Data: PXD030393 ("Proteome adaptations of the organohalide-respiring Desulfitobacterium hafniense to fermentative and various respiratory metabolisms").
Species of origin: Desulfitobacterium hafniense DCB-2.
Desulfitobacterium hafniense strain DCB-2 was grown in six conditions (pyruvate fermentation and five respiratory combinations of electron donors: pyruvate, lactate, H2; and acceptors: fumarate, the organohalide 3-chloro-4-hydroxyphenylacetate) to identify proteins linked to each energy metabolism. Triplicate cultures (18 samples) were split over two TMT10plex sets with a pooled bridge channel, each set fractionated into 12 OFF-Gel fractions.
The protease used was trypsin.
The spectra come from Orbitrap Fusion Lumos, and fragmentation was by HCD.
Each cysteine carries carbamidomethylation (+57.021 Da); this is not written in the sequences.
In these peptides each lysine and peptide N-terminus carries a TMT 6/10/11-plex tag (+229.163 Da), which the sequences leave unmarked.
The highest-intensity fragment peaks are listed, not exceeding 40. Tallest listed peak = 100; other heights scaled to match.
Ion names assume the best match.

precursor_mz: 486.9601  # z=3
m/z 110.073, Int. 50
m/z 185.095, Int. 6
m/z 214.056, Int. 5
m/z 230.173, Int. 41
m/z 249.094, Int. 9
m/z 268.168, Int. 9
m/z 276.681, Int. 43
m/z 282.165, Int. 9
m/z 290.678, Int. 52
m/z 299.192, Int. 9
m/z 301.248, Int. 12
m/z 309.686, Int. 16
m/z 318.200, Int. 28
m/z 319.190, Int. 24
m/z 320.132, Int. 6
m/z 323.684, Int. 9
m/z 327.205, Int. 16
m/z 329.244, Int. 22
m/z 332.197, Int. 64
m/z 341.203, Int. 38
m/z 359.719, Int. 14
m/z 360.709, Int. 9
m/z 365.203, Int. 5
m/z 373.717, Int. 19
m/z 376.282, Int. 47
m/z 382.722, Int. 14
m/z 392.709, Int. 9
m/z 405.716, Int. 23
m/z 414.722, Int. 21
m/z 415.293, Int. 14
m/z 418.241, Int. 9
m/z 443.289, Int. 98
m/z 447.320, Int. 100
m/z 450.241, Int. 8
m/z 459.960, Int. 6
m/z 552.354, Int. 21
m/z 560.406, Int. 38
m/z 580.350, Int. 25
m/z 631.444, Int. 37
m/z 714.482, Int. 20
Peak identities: 376.282 y1, 447.320 y2, 560.406 y3, 631.444 y4, 329.244 b1, 443.289 b2, 580.350 b3, 290.678 b3++, 341.203 b4++, 414.722 b5++, 450.241 b6++, 714.482 y5-CH4SO, 282.165 b3-NH3++, 332.197 b4-H2O++, 405.716 b5-H2O++, 301.248 a1, 415.293 a2, 552.354 a3, 249.094 internal-TM[Oxidation], 320.132 internal-TM[Oxidation]A, 110.073 immonium H, 230.173 whole tag
Best hit: VNHTM[Oxidation]ALAK
Posterior probability: 99%
Also possible: none found
Modified residues: oxidation on M5; Formula: C58[13C]8H113N15[15N]2O17S; Explained intensity: 75%; Bonds covered: 8 of 8; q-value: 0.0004; Stretches of unproven order: none